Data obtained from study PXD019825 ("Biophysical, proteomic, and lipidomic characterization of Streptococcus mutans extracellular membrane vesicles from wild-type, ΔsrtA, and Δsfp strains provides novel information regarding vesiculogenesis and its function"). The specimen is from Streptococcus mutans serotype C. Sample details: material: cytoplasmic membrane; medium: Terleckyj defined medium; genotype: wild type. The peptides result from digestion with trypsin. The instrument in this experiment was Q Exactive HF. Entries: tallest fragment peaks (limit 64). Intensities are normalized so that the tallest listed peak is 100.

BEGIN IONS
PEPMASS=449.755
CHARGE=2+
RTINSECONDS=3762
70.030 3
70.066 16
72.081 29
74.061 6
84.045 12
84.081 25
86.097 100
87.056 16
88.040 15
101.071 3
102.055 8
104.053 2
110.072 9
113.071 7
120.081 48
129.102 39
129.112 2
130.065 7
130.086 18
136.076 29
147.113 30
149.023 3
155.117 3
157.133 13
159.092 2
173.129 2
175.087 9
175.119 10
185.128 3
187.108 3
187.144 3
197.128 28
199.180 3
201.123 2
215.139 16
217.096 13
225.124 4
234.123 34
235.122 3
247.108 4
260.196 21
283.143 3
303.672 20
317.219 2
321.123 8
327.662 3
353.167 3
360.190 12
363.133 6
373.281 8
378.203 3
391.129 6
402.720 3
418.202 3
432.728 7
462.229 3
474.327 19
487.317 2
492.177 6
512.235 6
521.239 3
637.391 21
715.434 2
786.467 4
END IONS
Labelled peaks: 147.11 [y1 +K], 260.20 [y2 +L], 373.28 [y3 +L], 474.33 [y4 +T], 637.39 [y5 +Y], 129.10 [y1-H2O], 130.09 [y1-NH3], 87.06 [a1], 234.12 [a2], 187.14 [internal-TL-CO], 197.13 [internal-TL-H2O], 215.14 [internal-TL], 360.19 [internal-YTL-H2O], 378.20 [internal-YTL], 74.06 [immonium T], 84.08 [immonium K-NH3], 86.10 [immonium L/I], 120.08 [immonium F], 136.08 [immonium Y]
Matches: {"NFYTLLK": 0.99}
Modifications: none
Chemical formula: C44H67N9O11
Calculated mass: 897.4960 Da
Share of listed intensity explained: 63%
Bonds covered: 5 of 6
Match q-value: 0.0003
Observed mass: 897.495 Da
Residues the ladder does not order: N1-F2